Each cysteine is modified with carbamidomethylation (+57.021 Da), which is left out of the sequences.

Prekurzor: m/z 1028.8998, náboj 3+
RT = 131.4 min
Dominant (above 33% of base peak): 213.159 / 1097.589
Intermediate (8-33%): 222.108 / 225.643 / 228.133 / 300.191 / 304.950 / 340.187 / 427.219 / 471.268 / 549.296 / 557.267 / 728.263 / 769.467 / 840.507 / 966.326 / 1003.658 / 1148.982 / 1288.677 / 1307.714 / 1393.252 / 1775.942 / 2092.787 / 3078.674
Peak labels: 471.268 y4; 769.467 y7; 840.507 y8; 1097.589 y10; 549.296 y10^2; 1307.714 y12; 1393.252 y25^2; 213.159 b2; 300.191 b3; 228.133 int(VQ); 340.187 int(PLE); 427.219 int(SPLE)
Best candidate: VLSPLEVQLDVGRLEEPLPCAGKIPAQR
Confidence: 90%
Molecular formula: C136H230N38O41S | Calculated mass: 3083.6801 Da | Precursor error: -0.8 ppm | Backbone bonds with an ion: 7 of 27 | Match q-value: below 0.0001 | Neutral mass: 3083.678 Da

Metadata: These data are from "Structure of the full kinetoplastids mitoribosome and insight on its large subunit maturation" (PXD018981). Species listed for the study: Leishmania tarentolae and Trypanosoma cruzi cruzi. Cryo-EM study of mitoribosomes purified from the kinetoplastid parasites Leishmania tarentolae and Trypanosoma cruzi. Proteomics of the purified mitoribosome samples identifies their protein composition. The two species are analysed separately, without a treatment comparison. Protease used: trypsin. Tandem mass spectra were obtained on Q Exactive.